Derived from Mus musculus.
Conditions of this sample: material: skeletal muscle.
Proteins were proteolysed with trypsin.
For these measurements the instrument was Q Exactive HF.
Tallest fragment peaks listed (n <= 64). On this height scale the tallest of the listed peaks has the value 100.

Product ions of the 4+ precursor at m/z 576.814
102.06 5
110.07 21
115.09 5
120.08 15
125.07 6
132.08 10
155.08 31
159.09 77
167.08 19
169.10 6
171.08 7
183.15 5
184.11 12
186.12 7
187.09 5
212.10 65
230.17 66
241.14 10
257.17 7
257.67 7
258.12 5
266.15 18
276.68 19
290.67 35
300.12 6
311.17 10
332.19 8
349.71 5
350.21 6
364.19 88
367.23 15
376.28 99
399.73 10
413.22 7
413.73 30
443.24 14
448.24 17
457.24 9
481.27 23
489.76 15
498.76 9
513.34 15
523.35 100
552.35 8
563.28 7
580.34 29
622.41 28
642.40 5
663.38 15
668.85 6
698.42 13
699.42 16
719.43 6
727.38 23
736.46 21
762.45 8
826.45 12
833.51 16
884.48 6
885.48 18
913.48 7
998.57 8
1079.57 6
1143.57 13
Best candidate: [TMT6plex]-HNVM[Oxidation]VSTEWAAPNVFK[TMT6plex] - 99%
Calculated monoisotopic mass: 2303.2138 Da; Explained intensity: 77%; Bonds covered: 12 of 15; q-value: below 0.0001
Peak labels: y2 = 523.35; y1 = 376.28; b4^2 = 364.19; Imm-W = 159.09; intact tag = 230.17; int. PN = 212.10; b3^2 = 290.67; b5^2 = 413.73; b3 = 580.34; y3 = 622.41; b2 = 481.27; b4 = 727.38; y4 = 736.46; Imm-H = 110.07; a6 = 885.48; b6-H2O^2 = 448.24; y5 = 833.51; b4-CH4SO = 663.38; b1 = 367.23; Imm-F = 120.08; b8 = 1143.57; b5 = 826.45; int. PN-CO = 184.11; int. PNV = 311.17; b2^2 = 241.14; b6^2 = 457.24; b7-H2O^2 = 498.76; a3 = 552.35; b5-CH4SO = 762.45; b6 = 913.48; b8-H2O^2 = 563.28; b8-CH4SO = 1079.57; y4-NH3 = 719.43; int. AP = 169.10; int. WA = 258.12; Imm-E = 102.06